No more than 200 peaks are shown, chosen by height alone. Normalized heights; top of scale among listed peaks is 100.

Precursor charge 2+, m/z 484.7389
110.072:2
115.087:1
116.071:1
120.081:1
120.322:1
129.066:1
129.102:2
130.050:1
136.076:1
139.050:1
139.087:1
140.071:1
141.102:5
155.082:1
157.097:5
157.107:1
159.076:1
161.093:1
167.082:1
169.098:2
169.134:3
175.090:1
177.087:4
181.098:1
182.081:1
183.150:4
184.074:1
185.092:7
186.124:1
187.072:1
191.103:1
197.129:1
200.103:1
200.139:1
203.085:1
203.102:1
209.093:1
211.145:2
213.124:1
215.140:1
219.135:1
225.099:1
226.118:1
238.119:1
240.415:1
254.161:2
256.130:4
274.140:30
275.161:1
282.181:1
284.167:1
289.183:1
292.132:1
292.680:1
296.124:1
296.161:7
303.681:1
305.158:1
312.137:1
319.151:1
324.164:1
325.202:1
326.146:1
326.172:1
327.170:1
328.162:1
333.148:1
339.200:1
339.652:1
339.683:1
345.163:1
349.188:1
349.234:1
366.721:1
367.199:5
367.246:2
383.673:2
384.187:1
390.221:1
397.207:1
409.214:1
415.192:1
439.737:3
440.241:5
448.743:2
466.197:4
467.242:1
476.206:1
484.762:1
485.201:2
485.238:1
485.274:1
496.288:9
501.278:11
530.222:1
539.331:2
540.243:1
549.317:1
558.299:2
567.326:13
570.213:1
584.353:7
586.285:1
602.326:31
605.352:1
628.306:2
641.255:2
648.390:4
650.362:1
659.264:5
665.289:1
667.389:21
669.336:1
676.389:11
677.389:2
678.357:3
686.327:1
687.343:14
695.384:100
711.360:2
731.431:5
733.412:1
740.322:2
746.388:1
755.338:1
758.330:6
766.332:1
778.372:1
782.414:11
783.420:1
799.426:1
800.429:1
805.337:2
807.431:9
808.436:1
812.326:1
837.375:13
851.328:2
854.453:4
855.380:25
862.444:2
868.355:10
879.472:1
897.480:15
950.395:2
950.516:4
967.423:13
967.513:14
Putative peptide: IPVEDSHTA
Match probability: 90%
Runners-up: none close
PTMs: none; Formula: C41H65N11O16; Error: +2.2 ppm; Share of listed intensity explained: 12%; Cleavages seen: 7 of 8; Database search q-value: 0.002; Protein: Dual specificity protein phosphatase 5 (DUSP5, Q16690); Organism: Homo sapiens
Annotation:
| m/z | ion |
|---|---|
| 855.380 | y8 |
| 837.375 | y8-18 |
| 758.330 | y7 |
| 659.264 | y6 |
| 183.150 | a2 |
| 641.255 | y6-18 |
| 211.145 | b2 |
| 740.322 | y7-18 |
| 110.072 | imm. H |
| 191.103 | y2 |
| 415.192 | y4 |
| 778.372 | b7 |
| 530.222 | y5 |
| 328.162 | y3 |

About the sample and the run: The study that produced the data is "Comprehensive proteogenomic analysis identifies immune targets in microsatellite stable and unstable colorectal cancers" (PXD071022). Organism: Homo sapiens. The sample: material: primary tumor tissue (large intestine); clinical group: mucinous adenocarcinoma; extract: HLA class I peptides (W6/32 immunoprecipitation). Enzyme: none (no digestion step). MS instrument: Orbitrap Ascend.